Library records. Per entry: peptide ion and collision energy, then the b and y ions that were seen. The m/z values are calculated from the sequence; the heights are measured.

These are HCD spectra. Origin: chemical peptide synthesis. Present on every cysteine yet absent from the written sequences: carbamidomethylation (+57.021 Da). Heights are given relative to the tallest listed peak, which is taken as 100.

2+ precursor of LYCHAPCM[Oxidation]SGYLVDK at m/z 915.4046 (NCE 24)
* peak 645.28 100 <b5>
* peak 1185.53 98 <y10>
* peak 777.33 41 <y13 2+>
* peak 1256.56 34 <y11>
* peak 262.14 25 <y2>
* peak 637.36 24 <y5>
* peak 697.32 20 <y12 2+>
* peak 574.24 19 <b4>
* peak 361.21 18 <y3>
* peak 678.76 13 <b11 2+>
* peak 1356.52 13 <b11>
* peak 1469.60 13 <b12>
* peak 437.19 13 <b3>
* peak 1393.62 12 <y12>
* peak 147.11 10 <y1>
* peak 858.86 10 <y14 2+>
* peak 781.41 10 <y7>
* peak 474.29 9 <y4>
* peak 694.38 8 <y6>
* peak 842.35 8 <b14 2+>
* peak 735.30 6 <b12 2+>

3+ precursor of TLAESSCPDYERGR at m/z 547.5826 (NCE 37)
* peak 713.80 100 <y12 2+>
* peak 613.76 39 <y10 2+>
* peak 215.14 36 <b2>
* peak 678.29 30 <y11 2+>
* peak 340.68 23 <y5 2+>
* peak 680.35 16 <y5>
* peak 446.72 14 <y7 2+>
* peak 175.12 11 <y1>
* peak 232.14 10 <y2>
* peak 570.25 8 <y9 2+>
* peak 286.18 7 <b3>
* peak 892.43 7 <y7>
* peak 705.30 7 <b12 2+>
* peak 770.35 6 <y13 2+>
* peak 526.73 6 <y8 2+>

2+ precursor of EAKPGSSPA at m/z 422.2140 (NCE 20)
* peak 187.11 100 <y2>
* peak 657.32 19 <b7>
* peak 515.25 10 <y6>
* peak 274.14 9 <y3>
* peak 643.34 7 <y7>
* peak 570.29 2 <b6>
* peak 201.09 2 <b2>

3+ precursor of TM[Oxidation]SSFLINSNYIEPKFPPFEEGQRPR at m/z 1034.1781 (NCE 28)
* peak 606.81 100 <y10 2+>
* peak 1153.07 63 <y19 2+>
* peak 792.92 55 <y13 2+>
* peak 1209.61 54 <y20 2+>
* peak 1426.72 48 <y24 2+>
* peak 249.09 31 <b2>
* peak 1266.16 30 <y21 2+>
* peak 1339.69 25 <y22 2+>
* peak 1096.05 20 <y18 2+>
* peak 680.34 17 <y11 2+>
* peak 995.51 16 <y16 2+>
* peak 1383.21 15 <y23 2+>
* peak 857.44 13 <y14 2+>
* peak 1052.53 11 <y17 2+>
* peak 336.12 10 <b3>
* peak 558.28 8 <y9 2+>
* peak 913.98 8 <y15 2+>
* peak 683.31 7 <b6>
* peak 423.15 5 <b4>
* peak 796.39 5 <b7>
* peak 570.22 5 <b5>
* peak 175.12 4 <y1>
* peak 613.35 3 <y5>
* peak 436.22 3 <y7 2+>

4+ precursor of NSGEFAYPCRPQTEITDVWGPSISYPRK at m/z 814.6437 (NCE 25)
* peak 1004.55 100 <y9>
* peak 829.75 91 <y21 3+>
* peak 202.08 71 <b2>
* peak 947.53 69 <y8>
* peak 502.78 63 <y9 2+>
* peak 1190.63 56 <y10>
* peak 884.11 55 <y22 3+>
* peak 650.36 48 <y5>
* peak 474.27 48 <y8 2+>
* peak 595.82 44 <y10 2+>
* peak 956.81 44 <y24 3+>
* peak 907.79 43 <y23 3+>
* peak 388.15 38 <b4>
* peak 797.40 33 <y20 3+>
* peak 645.35 25 <y11 2+>
* peak 259.10 25 <b3>
* peak 753.39 23 <y13 2+>
* peak 1244.13 22 <y21 2+>
* peak 606.25 20 <b6>
* peak 535.21 16 <b5>
* peak 1018.83 16 <y26 3+>
* peak 400.27 16 <y3>
* peak 1037.53 14 <y18 2+>
* peak 147.11 12 <y1>
* peak 425.74 9 <y7 2+>
* peak 744.06 9 <y19 3+>
* peak 1505.77 8 <y13>
* peak 702.87 8 <y12 2+>

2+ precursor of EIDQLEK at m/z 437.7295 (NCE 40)
* peak 147.11 100 <y1>
* peak 276.16 69 <y2>
* peak 632.33 60 <y5>
* peak 389.24 58 <y3>
* peak 243.13 23 <b2>
* peak 517.30 16 <y4>
* peak 259.15 7 <y4 2+>
* peak 486.22 5 <b4>
* peak 745.41 3 <y6>

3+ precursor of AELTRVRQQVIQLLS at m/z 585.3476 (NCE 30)
* peak 768.45 100 <b13 2+>
* peak 711.91 77 <b12 2+>
* peak 647.88 25 <b11 2+>
* peak 825.00 19 <b14 2+>
* peak 591.34 12 <b10 2+>
* peak 106.05 7 <y1>
* peak 219.13 6 <y2>
* peak 541.81 3 <b9 2+>
* peak 826.49 2 <b7>
* peak 201.09 1 <b2>
* peak 777.48 1 <y13 2+>
* peak 460.28 1 <y4>
* peak 571.32 1 <b5>
* peak 720.94 1 <y12 2+>
* peak 477.78 1 <b8 2+>
* peak 413.75 1 <b7 2+>

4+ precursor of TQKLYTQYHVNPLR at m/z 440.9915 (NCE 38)
* peak 598.37 100 <y5>
* peak 499.30 78 <y4>
* peak 385.26 67 <y3>
* peak 735.43 64 <y6>
* peak 175.12 58 <y1>
* peak 368.22 43 <y6 2+>
* peak 230.11 38 <b2>
* peak 898.49 35 <y7>
* peak 564.30 15 <y9 2+>
* peak 449.75 12 <y7 2+>
* peak 288.20 12 <y2>
* peak 1026.53 11 <b8>
* peak 1026.55 11 <y8>
* peak 471.29 10 <b4>
* peak 645.83 8 <y10 2+>
* peak 1127.60 5 <y9>
* peak 193.13 5 <y3 2+>
* peak 358.21 5 <b3>
* peak 634.36 3 <b5>
* peak 432.23 3 <b7 2+>
* peak 513.78 3 <y8 2+>
* peak 582.30 3 <b9 2+>
* peak 863.46 2 <b7>

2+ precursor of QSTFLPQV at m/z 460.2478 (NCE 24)
* peak 343.20 100 <y3>
* peak 118.09 70 <y1>
* peak 577.30 51 <b5>
* peak 464.21 30 <b4>

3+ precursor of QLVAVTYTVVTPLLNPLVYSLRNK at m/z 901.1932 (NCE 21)
* peak 1096.13 100 <y19 2+>
* peak 964.07 65 <y17 2+>
* peak 864.01 62 <y15 2+>
* peak 1045.60 48 <y18 2+>
* peak 1230.71 45 <y22 2+>
* peak 1181.18 45 <y21 2+>
* peak 913.55 35 <y16 2+>
* peak 814.48 33 <y14 2+>
* peak 1145.66 30 <y20 2+>
* peak 763.96 28 <y13 2+>
* peak 242.15 25 <b2>
* peak 341.22 20 <b3>
* peak 511.32 20 <b5>
* peak 412.26 19 <b4>
* peak 612.37 10 <b6>
* peak 876.48 7 <b8>
* peak 775.43 6 <b7>
* peak 1526.91 5 <y13>
* peak 975.55 4 <b9>
* peak 1074.62 4 <b10>

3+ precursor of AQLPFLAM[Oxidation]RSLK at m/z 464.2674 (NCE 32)
* peak 539.81 100 <y9 2+>
* peak 200.10 93 <b2>
* peak 596.35 28 <y10 2+>
* peak 721.40 22 <y6>
* peak 834.49 22 <y7>
* peak 981.55 15 <y8>
* peak 491.28 14 <y8 2+>
* peak 147.11 9 <y1>
* peak 313.19 7 <b3>
* peak 417.75 7 <y7 2+>
* peak 650.37 6 <y5>
* peak 1078.61 3 <y9>
* peak 503.33 3 <y4>
* peak 260.20 2 <y2>
* peak 347.23 2 <y3>
* peak 660.38 2 <y11 2+>
* peak 361.20 1 <y6 2+>
* peak 557.31 1 <b5>

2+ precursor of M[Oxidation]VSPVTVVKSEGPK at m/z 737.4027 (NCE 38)
* peak 247.11 100 <b2>
* peak 1140.66 66 <y11>
* peak 147.11 61 <y1>
* peak 944.54 55 <y9>
* peak 517.26 47 <y5>
* peak 334.14 45 <b3>
* peak 744.43 40 <y7>
* peak 645.36 31 <y6>
* peak 1227.69 29 <y12>
* peak 843.49 28 <y8>
* peak 301.19 27 <y3>
* peak 570.83 15 <y11 2+>
* peak 1043.61 12 <y10>
* peak 430.23 11 <y4>
* peak 244.17 9 <y2>

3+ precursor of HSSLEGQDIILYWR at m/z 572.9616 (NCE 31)
* peak 750.43 100 <y5>
* peak 637.35 92 <y4>
* peak 854.36 89 <b8>
* peak 524.26 57 <y3>
* peak 554.26 47 <b5>
* peak 967.45 33 <b9>
* peak 978.54 18 <y7>
* peak 425.21 16 <b4>
* peak 361.20 15 <y2>
* peak 175.12 14 <y1>
* peak 863.51 13 <y6>
* peak 427.69 12 <b8 2+>
* peak 611.28 10 <b6>
* peak 739.34 9 <b7>
* peak 1080.53 8 <b10>
* peak 225.10 7 <b2>
* peak 306.14 4 <b6 2+>
* peak 312.13 4 <b3>
* peak 277.63 3 <b5 2+>
* peak 484.23 3 <b9 2+>
* peak 319.18 3 <y4 2+>
* peak 370.17 2 <b7 2+>

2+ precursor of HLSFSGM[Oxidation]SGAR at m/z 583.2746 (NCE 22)
* peak 915.40 100 <y9>
* peak 251.15 82 <b2>
* peak 1028.48 19 <y10>
* peak 828.37 12 <y8>
* peak 681.30 7 <y7>
* peak 338.18 7 <b3>
* peak 594.27 3 <y6>
* peak 514.75 2 <y10 2+>
* peak 485.25 2 <b4>